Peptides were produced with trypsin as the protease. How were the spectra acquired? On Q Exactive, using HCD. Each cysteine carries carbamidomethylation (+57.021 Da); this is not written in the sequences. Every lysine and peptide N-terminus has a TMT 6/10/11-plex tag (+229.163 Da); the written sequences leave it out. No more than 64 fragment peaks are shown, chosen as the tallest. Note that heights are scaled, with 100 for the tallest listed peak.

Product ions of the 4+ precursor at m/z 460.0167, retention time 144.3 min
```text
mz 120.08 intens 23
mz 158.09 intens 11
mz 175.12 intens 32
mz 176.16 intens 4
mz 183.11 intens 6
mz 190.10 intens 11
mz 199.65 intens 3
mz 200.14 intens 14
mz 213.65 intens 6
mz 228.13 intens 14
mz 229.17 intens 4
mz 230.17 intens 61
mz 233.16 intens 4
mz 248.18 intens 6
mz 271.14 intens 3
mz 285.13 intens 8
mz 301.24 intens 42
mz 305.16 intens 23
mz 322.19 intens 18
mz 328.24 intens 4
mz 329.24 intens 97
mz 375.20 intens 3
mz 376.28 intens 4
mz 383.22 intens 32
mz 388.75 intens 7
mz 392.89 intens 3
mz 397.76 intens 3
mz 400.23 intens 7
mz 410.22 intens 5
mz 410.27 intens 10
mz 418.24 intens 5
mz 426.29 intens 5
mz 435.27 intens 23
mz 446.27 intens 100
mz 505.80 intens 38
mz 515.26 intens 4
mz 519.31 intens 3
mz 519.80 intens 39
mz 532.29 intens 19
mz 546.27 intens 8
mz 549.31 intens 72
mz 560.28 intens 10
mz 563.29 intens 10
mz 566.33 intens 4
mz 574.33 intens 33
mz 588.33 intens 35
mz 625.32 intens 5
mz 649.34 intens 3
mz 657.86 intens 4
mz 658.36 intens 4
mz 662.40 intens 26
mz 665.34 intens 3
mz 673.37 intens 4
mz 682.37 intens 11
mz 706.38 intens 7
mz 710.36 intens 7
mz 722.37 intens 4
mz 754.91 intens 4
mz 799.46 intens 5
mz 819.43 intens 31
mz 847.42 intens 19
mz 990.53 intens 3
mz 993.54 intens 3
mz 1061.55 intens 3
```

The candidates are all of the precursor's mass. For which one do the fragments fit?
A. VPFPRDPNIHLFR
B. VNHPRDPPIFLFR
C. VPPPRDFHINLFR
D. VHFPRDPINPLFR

C, that is, VPPPRDFHINLFR. A count of matched b and y ions gives 10 for A, 5 for B, 17 for C and 5 for D.

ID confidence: near certain
Fragment matches:
m/z 120.08: imm. F
m/z 158.09: y1-NH3
m/z 175.12: y1
m/z 200.14: internal-IN-CO
m/z 228.13: internal-IN
m/z 230.17: cleaved tag
m/z 285.13: internal-FH
m/z 301.24: a1
m/z 305.16: y2-NH3
m/z 322.19: y2
m/z 329.24: b1
m/z 375.20: internal-NLF
m/z 388.75: b5 2+
m/z 400.23: y6 2+
m/z 418.24: y3-NH3
m/z 426.29: b2
m/z 435.27: y3
m/z 446.27: b6 2+
m/z 519.80: b7 2+
m/z 532.29: y4-NH3
m/z 549.31: y4
m/z 563.29: internal-PPPRD
m/z 588.33: b8 2+
m/z 649.34: y10-NH3 2+
m/z 657.86: y10 2+
m/z 658.36: y10 2+ isotope
m/z 662.40: y5
m/z 706.38: y11 2+
m/z 710.36: internal-PPPRDF
m/z 754.91: y12 2+
m/z 799.46: y6
m/z 1061.55: y8